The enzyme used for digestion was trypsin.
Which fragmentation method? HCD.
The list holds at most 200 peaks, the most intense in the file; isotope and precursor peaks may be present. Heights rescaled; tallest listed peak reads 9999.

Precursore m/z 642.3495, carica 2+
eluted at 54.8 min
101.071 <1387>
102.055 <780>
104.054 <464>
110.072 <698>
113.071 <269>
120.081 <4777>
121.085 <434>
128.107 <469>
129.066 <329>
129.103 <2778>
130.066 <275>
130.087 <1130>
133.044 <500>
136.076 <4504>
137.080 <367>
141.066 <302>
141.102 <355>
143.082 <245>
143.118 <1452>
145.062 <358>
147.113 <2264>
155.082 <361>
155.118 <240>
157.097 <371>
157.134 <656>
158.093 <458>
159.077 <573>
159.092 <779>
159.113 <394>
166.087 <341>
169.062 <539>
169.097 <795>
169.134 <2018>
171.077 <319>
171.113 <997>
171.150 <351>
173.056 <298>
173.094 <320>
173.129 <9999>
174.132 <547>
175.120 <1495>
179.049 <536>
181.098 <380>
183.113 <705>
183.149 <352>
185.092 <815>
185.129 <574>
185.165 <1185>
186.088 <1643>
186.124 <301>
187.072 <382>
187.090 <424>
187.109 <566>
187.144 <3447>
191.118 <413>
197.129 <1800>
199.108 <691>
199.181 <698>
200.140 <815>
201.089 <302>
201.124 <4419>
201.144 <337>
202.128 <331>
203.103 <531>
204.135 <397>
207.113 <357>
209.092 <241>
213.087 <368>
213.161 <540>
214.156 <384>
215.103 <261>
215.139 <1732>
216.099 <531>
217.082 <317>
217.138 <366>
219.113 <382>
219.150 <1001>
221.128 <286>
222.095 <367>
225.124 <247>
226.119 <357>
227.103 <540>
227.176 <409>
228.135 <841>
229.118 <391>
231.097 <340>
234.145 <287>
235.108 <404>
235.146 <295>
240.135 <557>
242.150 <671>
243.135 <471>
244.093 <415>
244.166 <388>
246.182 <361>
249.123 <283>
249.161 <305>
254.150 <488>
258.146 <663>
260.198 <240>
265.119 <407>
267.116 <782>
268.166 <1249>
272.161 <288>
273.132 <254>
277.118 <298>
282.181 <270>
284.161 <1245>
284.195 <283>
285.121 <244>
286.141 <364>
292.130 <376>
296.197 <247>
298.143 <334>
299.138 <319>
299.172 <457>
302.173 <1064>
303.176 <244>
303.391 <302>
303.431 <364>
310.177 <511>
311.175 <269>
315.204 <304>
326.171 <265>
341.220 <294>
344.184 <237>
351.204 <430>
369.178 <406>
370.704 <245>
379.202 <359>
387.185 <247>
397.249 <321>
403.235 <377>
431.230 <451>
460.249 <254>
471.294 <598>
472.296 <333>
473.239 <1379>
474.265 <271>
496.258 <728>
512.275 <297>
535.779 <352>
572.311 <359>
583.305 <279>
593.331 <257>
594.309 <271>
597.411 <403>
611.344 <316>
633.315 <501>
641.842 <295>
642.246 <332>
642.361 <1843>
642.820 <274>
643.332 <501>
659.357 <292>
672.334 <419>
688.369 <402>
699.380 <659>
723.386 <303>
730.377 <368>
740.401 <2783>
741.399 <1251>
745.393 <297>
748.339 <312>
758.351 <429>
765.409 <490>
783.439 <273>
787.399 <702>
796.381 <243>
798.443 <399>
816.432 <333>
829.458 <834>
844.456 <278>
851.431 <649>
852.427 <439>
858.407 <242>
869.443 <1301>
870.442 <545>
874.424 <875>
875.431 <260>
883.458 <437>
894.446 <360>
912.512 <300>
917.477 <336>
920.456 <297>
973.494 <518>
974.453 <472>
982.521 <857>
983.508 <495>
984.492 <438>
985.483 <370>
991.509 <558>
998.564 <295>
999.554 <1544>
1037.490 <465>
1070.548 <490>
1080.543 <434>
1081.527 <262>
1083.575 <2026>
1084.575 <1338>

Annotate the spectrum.
y1 +K	147.113
y2 +Y	310.177
y3 +Y	473.239
y4 +V	572.311
y6 +PA	740.401
y6++	370.704
y7 +E	869.443
y8 +I	982.521
y9 +T	1083.575
b2 +TV	201.124
b3 +T	302.173
y1-H2O	129.103
y1-NH3	130.087
y7-H2O	851.431
b2-H2O	183.113
b3-H2O	284.161
b4-H2O	397.249
a2	173.129
internal PAV	268.166
internal EPA	298.143
internal TIE-H2O	326.171
internal TIE	344.184
internal PAVY	431.230
imm E	102.055
imm Y	136.076
imm Y iso1	137.080
a2 iso1	174.132
b2 iso1	202.128
b3 iso1	303.176
y6 iso1	741.399
y7-H2O iso1	852.427
y7 iso1	870.442
y9 iso1	1084.575

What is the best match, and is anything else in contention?
TVTIEPAVYYK, 99%

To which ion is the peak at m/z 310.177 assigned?
m/z 310.177 is assigned as y2, that is, the last 2 residues (YK), charge 1+.

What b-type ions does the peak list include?
b2 and b3.

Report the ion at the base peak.
The ion a2 accounts for m/z 173.129: the first 2 residues (TV), charge 1+, minus CO.